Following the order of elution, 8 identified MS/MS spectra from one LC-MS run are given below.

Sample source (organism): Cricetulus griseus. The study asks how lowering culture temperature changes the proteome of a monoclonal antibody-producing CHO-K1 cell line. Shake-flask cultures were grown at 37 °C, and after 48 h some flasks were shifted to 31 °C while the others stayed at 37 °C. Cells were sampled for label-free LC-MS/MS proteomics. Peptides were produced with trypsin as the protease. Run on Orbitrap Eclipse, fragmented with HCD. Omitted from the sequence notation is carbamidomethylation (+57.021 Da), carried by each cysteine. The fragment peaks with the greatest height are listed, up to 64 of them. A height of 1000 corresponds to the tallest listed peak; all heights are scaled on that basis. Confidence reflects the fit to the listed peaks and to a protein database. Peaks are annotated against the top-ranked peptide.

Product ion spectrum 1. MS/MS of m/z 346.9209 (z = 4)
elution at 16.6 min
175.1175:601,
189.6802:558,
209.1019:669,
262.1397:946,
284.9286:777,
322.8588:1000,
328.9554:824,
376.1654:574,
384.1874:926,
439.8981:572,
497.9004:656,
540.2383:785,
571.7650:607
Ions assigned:
- y2, 262.1397
- y9++, 571.7650
- b4, 540.2383
- b6++, 384.1874
Putative peptide: KNCHLNENIDK
ID confidence: 0.90
Observed mass: 1383.654 Da

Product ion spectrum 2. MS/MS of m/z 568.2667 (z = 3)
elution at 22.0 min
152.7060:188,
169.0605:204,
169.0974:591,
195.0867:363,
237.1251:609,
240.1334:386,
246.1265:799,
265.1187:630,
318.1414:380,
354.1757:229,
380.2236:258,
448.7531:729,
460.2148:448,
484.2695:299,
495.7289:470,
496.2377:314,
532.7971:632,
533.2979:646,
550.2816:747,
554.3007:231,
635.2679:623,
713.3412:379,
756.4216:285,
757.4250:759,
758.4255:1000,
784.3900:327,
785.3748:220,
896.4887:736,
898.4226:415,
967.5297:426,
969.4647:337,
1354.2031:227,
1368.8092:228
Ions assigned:
- y5, 550.2816
- y6, 713.3412
- y7, 784.3900
- y8, 898.4226
- y9, 969.4647
- b5, 635.2679
- b5++, 318.1414
- b8++, 460.2148
- b9++, 495.7289
- a2, 246.1265
Putative peptide: CLSHHVANAYTSSQK
ID confidence: 0.90
Observed mass: 1701.778 Da

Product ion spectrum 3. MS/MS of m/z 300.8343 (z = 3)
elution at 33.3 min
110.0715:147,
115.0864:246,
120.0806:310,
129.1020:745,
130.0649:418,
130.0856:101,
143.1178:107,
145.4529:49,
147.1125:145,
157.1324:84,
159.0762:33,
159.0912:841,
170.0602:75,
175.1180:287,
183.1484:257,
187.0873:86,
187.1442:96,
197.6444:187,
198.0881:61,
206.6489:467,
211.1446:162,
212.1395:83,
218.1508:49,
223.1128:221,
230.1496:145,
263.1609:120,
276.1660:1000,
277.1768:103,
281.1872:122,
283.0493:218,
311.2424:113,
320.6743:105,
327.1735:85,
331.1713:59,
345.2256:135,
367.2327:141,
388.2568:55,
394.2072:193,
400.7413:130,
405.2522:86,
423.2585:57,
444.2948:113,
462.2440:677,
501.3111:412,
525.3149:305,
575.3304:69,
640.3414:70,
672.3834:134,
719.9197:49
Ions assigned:
- y1, 147.1125
- y2, 218.1508
- y4, 388.2568
- y5, 525.3149
- y5++, 263.1609
- y6, 640.3414
- y6++, 320.6743
- y7++, 394.2072
- y1-H2O, 129.1020
- y1-NH3, 130.0856
- immonium H, 110.0715
- immonium F, 120.0806
Putative peptide: LFDHAVAK
ID confidence: 0.99
Observed mass: 899.481 Da

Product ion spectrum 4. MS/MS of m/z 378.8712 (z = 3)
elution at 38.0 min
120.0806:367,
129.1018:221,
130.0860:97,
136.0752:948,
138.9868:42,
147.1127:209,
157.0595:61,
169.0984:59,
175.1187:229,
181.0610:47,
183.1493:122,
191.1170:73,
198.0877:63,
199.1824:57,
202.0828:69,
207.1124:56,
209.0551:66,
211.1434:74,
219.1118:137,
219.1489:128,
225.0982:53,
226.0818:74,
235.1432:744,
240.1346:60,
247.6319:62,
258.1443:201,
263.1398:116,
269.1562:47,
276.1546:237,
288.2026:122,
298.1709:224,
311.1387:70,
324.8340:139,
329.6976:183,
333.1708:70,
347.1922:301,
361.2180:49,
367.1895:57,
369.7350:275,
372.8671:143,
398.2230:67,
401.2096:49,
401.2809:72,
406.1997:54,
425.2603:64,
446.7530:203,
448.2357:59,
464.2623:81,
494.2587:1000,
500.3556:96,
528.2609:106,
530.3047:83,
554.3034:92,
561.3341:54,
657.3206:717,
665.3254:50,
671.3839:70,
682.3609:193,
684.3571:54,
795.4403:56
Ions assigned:
- y1, 175.1187
- y2, 288.2026
- y3, 425.2603
- y4, 554.3034
- y5, 682.3609
- y6, 795.4403
- y6++, 398.2230
- y7++, 446.7530
- y7+++, 298.1709
- y5-NH3++, 333.1708
- b2-H2O, 225.0982
- b2-NH3, 226.0818
- p-H2O+++, 372.8671
Putative peptide: QNPLQEHLR
ID confidence: 0.90
Observed mass: 1133.592 Da

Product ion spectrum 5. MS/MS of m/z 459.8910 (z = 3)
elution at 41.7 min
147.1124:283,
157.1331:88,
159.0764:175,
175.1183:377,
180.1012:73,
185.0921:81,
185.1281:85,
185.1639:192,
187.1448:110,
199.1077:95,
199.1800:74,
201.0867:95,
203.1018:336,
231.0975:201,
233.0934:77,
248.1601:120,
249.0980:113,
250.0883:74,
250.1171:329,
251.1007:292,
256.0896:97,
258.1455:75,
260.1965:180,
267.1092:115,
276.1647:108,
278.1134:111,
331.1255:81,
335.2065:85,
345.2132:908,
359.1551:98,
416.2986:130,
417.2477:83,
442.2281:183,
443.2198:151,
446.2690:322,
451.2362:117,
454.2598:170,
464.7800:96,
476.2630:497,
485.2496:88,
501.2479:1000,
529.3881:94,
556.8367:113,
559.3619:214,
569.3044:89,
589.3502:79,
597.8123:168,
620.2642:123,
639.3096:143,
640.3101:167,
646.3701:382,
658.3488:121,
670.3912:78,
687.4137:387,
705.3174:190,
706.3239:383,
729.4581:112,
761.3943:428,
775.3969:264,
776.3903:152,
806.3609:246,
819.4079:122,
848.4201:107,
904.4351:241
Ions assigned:
- y1, 175.1183
- y3, 416.2986
- y6, 775.3969
- y7, 904.4351
- y8++, 501.2479
- b2, 278.1134
- a2, 250.1171
Putative peptide: NYVPEDEDLKR
ID confidence: 0.99
Observed mass: 1376.651 Da

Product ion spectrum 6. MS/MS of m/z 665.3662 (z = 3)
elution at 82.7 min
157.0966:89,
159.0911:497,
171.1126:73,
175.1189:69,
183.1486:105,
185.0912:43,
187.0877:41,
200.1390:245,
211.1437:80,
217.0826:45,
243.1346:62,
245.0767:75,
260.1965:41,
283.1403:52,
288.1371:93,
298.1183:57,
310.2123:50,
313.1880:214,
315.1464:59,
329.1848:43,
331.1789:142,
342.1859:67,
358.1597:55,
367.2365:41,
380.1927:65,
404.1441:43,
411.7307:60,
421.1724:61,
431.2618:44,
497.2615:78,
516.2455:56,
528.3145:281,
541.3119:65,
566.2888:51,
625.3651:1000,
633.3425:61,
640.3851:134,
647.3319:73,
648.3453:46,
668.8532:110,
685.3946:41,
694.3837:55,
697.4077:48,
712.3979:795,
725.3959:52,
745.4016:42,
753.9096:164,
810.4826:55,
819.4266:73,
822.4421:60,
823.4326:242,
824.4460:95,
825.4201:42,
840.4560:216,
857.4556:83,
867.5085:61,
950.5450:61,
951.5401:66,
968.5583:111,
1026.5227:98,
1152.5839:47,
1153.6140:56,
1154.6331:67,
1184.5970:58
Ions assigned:
- y4, 431.2618
- y5, 528.3145
- y6, 625.3651
- y6++, 313.1880
- y7, 712.3979
- y8, 840.4560
- y9, 1026.5227
- y11, 1184.5970
- b2, 200.1390
- b3, 331.1789
- b5, 541.3119
- b6, 640.3851
- b7, 697.4077
- b8, 810.4826
- b9, 867.5085
- b10, 968.5583
- b11, 1154.6331
- y7-H2O, 694.3837
- y8-H2O, 822.4421
- y8-NH3, 823.4326
- y8-H2O++, 411.7307
- y13-H2O++, 668.8532
- b10-H2O, 950.5450
- b10-NH3, 951.5401
- b12-NH3++, 633.3425
- int(VG), 157.0966
- int(GL), 171.1126
- int(PI-CO), 183.1486
- int(SP), 185.0912
- int(PI), 211.1437
- int(PGQ), 283.1403
- int(PIV), 310.2123
- int(WQ), 315.1464
- int(MPI), 342.1859
- int(PIVG), 367.2365
- int(PPGQ), 380.1927
- immonium W, 159.0911
Putative peptide: AKMPIVGLGTWQSPPGQVK
ID confidence: 0.99
Observed mass: 1993.077 Da

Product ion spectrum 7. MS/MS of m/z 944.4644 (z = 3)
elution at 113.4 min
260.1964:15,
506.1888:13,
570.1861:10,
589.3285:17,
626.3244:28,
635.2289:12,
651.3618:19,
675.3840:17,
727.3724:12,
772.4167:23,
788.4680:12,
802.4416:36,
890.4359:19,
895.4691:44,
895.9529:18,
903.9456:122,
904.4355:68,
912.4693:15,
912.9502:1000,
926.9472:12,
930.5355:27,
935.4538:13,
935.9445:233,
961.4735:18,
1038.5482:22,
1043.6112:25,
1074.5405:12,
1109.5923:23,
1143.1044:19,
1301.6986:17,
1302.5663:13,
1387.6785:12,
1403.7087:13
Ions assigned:
- y5, 626.3244
- y6, 727.3724
- y7, 890.4359
- y8, 961.4735
- y15++, 895.4691
- b13, 1302.5663
Putative peptide: HGIGLSTSSDSEMITQLLAYTPPQER
ID confidence: 0.90
Observed mass: 2830.371 Da

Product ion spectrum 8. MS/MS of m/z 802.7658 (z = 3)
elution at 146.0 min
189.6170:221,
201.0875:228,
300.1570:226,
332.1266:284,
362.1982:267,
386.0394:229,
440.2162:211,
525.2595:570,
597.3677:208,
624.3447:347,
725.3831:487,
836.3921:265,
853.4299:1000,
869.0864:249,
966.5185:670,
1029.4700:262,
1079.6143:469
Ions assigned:
- y3, 362.1982
- y4, 525.2595
- y5, 624.3447
- y6, 725.3831
- y7, 853.4299
- y8, 966.5185
- y9, 1079.6143
- b2, 201.0875
- b3, 332.1266
- int(LEG), 300.1570
Putative peptide: AEMLQALASLEGILLQTVYNTK
ID confidence: 0.90
Observed mass: 2405.276 Da